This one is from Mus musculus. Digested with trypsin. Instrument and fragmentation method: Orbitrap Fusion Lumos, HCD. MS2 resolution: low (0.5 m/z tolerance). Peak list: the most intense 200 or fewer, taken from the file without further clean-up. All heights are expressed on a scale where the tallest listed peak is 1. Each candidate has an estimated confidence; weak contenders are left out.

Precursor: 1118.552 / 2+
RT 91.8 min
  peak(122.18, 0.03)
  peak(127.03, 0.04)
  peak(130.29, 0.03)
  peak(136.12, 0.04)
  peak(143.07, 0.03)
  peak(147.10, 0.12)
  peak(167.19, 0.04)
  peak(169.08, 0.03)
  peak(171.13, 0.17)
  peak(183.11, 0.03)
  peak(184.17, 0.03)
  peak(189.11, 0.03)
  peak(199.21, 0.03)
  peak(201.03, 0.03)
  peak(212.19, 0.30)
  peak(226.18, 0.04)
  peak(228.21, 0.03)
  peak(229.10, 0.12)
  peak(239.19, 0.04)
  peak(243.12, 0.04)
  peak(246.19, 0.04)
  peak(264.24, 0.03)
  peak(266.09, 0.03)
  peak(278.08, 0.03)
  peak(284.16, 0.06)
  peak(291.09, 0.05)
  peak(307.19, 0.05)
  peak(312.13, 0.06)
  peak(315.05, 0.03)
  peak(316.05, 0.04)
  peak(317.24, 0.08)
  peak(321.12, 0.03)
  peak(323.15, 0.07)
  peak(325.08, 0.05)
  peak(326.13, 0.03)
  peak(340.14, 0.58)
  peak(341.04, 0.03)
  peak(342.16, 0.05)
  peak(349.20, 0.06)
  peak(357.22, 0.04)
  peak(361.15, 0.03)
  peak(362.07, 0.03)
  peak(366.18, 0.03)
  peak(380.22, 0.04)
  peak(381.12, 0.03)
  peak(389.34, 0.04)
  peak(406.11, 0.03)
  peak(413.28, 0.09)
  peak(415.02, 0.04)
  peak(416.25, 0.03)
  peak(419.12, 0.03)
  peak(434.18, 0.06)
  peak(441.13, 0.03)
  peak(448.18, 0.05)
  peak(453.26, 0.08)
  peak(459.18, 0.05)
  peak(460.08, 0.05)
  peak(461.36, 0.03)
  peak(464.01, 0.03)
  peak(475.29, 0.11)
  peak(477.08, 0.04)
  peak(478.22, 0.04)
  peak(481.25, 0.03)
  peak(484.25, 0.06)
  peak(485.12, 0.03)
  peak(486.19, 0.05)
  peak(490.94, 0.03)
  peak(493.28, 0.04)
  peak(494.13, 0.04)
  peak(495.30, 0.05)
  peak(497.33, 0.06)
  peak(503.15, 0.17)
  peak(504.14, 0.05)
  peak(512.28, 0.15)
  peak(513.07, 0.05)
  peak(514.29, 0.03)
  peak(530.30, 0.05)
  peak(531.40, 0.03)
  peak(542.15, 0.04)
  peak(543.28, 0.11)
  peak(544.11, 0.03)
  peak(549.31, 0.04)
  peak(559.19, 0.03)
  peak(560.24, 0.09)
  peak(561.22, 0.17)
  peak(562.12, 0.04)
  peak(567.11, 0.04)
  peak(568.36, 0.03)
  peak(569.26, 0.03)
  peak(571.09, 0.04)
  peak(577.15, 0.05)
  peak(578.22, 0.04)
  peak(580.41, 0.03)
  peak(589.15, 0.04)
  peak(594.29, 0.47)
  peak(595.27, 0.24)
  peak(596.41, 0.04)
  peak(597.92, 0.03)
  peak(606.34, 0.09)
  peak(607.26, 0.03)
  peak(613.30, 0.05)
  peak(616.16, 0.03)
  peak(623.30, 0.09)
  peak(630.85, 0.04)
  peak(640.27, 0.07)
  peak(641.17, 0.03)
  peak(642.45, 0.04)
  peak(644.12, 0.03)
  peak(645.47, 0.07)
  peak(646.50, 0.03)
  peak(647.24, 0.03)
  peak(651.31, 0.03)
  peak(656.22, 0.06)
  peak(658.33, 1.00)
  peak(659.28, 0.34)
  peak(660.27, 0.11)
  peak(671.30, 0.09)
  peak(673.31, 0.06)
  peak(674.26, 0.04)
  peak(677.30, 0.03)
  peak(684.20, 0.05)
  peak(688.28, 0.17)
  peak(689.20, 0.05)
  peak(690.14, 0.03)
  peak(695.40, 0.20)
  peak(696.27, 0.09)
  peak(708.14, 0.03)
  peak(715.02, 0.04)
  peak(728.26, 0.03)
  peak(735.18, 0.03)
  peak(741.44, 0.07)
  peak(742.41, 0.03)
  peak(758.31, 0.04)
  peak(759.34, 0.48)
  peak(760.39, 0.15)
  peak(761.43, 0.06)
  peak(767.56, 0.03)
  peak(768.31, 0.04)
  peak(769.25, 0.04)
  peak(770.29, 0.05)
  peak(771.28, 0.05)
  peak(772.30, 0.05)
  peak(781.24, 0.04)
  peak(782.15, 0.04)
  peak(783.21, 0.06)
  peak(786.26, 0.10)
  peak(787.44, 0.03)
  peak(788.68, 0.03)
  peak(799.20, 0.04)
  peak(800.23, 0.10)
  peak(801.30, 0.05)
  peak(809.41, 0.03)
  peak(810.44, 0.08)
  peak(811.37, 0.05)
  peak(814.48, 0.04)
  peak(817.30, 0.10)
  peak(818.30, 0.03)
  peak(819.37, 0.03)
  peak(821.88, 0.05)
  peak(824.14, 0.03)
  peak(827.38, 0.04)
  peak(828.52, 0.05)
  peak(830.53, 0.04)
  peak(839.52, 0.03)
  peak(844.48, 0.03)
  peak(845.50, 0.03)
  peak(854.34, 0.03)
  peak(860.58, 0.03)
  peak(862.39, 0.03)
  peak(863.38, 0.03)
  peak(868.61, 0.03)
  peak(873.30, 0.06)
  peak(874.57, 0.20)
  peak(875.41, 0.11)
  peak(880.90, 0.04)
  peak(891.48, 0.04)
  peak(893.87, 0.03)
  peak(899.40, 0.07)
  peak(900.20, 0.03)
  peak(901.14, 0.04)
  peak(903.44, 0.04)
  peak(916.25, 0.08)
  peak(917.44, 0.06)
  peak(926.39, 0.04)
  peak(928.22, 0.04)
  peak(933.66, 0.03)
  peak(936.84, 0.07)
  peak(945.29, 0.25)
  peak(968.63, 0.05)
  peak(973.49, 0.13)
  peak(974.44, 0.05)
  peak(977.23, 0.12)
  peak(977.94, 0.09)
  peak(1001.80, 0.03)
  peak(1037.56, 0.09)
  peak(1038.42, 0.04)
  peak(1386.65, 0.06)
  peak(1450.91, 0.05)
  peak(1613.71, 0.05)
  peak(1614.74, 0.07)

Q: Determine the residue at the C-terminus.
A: K, that is, lysine.

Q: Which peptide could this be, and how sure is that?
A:
* GLLPNQYGQEVYDTPPM[+15.9949]AVK	0.99

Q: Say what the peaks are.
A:
147.10	y1
246.19	y2
317.24	y3
561.22	y5
658.33	y6
759.34	y7
874.57	y8
1037.56	y9
1613.71	y14
977.23	y17^2+
171.13	b2
284.16	b3
495.30	b5
623.30	b6
786.26	b7
229.10	y2-NH3
543.28	y5-H2O
688.28	y12-H2O^2+
606.34	b6-NH3
143.07	a2
136.12	Imm-Y
544.11	y5-H2O isotope
562.12	y5 isotope
607.26	b6-NH3 isotope
659.28	y6 isotope
760.39	y7 isotope
787.44	b7 isotope
875.41	y8 isotope
1038.42	y9 isotope

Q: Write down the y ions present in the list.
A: y1, y2, y3, y5, y6, y7, y8, y9, y14 and y17.

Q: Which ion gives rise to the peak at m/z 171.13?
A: m/z 171.13 represents b2, namely the first 2 residues (GL), charge 1+.

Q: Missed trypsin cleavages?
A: None.

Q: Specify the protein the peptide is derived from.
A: Breast cancer anti-estrogen resistance protein 1 (Bcar1, Q61140), residues 260 to 279.